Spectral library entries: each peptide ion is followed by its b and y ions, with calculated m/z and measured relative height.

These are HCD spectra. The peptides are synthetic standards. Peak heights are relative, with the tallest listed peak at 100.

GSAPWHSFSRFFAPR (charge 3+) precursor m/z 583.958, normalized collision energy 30
145.061   5 b2;
175.119   2 y1;
514.277   5 y8^2;
557.793   33 y9^2;
626.323   67 y10^2;
637.346   3 y5;
719.362   41 y11^2;
767.889   100 y12^2;
803.407   9 y13^2

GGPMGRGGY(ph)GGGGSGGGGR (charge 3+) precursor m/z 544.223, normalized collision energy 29
115.050   3 b2;
212.103   19 b3;
245.622   8 y6^2;
289.162   3 y3;
346.183   12 y4;
359.665   3 y10^2;
403.205   42 y5;
457.173   5 b9^2;
485.684   5 b10^2;
490.237   20 y6;
514.194   5 b11^2;
547.258   19 y7;
556.266   3 b6;
571.216   3 b13^2;
604.280   22 y8;
643.243   3 b15^2;
644.763   100 y15^2;
661.301   12 y9;
670.309   8 b8;
710.283   54 y16^2;
718.323   15 y10;
758.809   24 y17^2;
913.339   10 b9;
970.360   8 b10;
1027.382   8 b11;
1084.403   5 b12

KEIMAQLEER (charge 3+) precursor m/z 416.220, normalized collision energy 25
175.119   11 y1;
217.106   1 y3^2;
251.638   1 b4^2;
258.145   6 b2;
273.648   16 y4^2;
287.157   9 b5^2;
304.162   32 y2;
337.677   4 y5^2;
351.186   8 b6^2;
371.229   32 b3;
373.196   2 y6^2;
433.204   87 y3;
502.269   56 b4;
546.288   100 y4;
573.307   49 b5;
674.347   12 y5;
701.365   32 b6;
745.384   4 y6;
814.449   3 b7

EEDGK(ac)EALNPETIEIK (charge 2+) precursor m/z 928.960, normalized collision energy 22
147.113   7 y1;
260.197   9 y2;
389.239   23 y3;
502.324   9 y4;
601.246   18 b5;
603.371   7 y5;
713.893   1 y12^2;
730.289   15 b6;
732.414   1 y6;
742.404   2 y13^2;
799.365   1 b14^2;
799.917   10 y14^2;
801.326   16 b7;
829.467   100 y7;
864.439   1 y15^2;
914.410   29 b8;
943.509   76 y8;
1028.453   27 b9;
1056.594   42 y9;
1127.631   45 y10;
1254.548   4 b11;
1256.673   50 y11;
1355.596   2 b12;
1426.779   2 y12;
1468.680   5 b13;
1483.800   2 y13;
1597.723   2 b14;
1598.827   1 y14

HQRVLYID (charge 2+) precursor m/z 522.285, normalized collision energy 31
134.045   4 y1;
247.129   12 y2;
261.151   5 b4^2;
266.125   5 b2;
317.693   45 b5^2;
399.224   100 b6^2;
410.192   2 y3;
422.226   5 b3;
455.767   24 b7^2;
521.294   7 b4;
634.378   29 b5;
778.446   13 y6;
797.442   75 b6;
906.504   31 y7;
910.526   3 b7

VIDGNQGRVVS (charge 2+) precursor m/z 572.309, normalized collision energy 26
106.050   7 y1;
205.118   8 y2;
213.160   51 b2;
304.187   3 y3;
328.187   11 b3;
420.720   7 b8^2;
466.233   4 y9^2;
470.254   59 b9^2;
499.251   5 b5;
517.309   12 y5;
519.788   53 b10^2;
645.368   8 y6;
759.411   5 y7;
816.432   16 y8;
931.459   100 y9;
939.501   18 b9

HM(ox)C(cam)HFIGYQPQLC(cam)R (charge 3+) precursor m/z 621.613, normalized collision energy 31
175.119   7 y1;
285.102   3 b2;
291.599   14 b4^2;
335.150   3 y2;
337.176   14 y5^2;
365.133   30 b5^2;
421.675   10 b6^2;
448.234   8 y3;
450.186   26 b7^2;
531.718   6 b8^2;
576.292   9 y4;
582.191   29 b4;
595.747   9 b9^2;
673.345   100 y5;
729.260   11 b5;
801.404   10 y6;
842.344   5 b6;
899.365   6 b7;
964.467   6 y7;
1021.488   31 y8;
1062.428   6 b8;
1134.572   7 y9;
1190.487   1 b9

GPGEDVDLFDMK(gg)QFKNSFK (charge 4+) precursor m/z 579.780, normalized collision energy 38
147.113   69 y1;
155.081   54 b2;
212.103   19 b3;
294.181   43 y2;
341.146   42 b4;
381.213   35 y3;
456.173   60 b5;
495.256   60 y4;
555.241   29 b6;
570.812   49 y8^2;
623.351   55 y5;
636.332   85 y9^2;
670.268   79 b7;
693.845   100 y10^2;
767.380   72 y11^2;
770.420   74 y6;
783.352   17 b8;
881.435   52 y13^2;
898.478   60 y7;
1140.616   30 y8;
1386.683   15 y10

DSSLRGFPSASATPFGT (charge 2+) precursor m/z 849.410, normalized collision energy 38
120.066   7 y1;
177.087   5 y2;
203.066   3 b2;
290.098   3 b3;
324.155   26 y3;
421.208   100 y4;
430.717   5 b8^2;
474.233   2 b9^2;
509.751   4 b10^2;
522.256   13 y5;
553.267   5 b11^2;
559.283   22 b5;
616.305   10 b6;
639.310   3 b13^2;
763.373   49 b7;
860.426   4 b8;
947.458   14 b9;
1018.495   21 b10;
1105.527   19 b11;
1176.564   15 b12;
1277.612   33 b13

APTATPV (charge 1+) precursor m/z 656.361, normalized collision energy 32
169.097   20 b2;
215.139   90 y2;
270.145   46 b3;
316.187   30 y3;
341.182   50 b4;
442.230   100 b5;
539.282   1 b6;
585.324   4 y6

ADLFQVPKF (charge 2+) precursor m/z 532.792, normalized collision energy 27
166.086   48 y1;
187.071   20 b2;
294.181   12 y2;
300.155   36 b3;
309.684   2 y5^2;
383.218   5 y6^2;
391.234   100 y3;
439.760   13 y7^2;
447.224   7 b4;
490.302   30 y4;
575.282   9 b5;
618.361   42 y5;
674.351   11 b6;
765.429   61 y6;
878.513   29 y7;
993.540   9 y8

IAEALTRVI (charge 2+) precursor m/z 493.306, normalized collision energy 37
132.102   8 y1;
185.128   67 b2;
231.170   4 y2;
314.171   15 b3;
385.208   6 b4;
387.271   11 y3;
488.319   47 y4;
601.403   42 y5;
672.440   87 y6;
755.441   4 b7;
801.483   100 y7;
854.509   4 b8;
872.520   97 y8

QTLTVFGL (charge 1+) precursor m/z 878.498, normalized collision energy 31
230.114   80 b2;
336.192   68 y3;
343.198   49 b3;
444.245   100 b4;
543.314   29 b5

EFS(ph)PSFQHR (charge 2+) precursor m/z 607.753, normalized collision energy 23
175.119   22 y1;
277.118   12 b2;
312.178   28 y2;
337.672   2 y5^2;
386.198   97 y6^2;
440.236   34 y3;
444.117   32 b3;
469.698   55 y7^2;
543.232   13 y8^2;
587.305   19 y4;
674.337   10 y5;
771.390   100 y6;
938.388   13 y7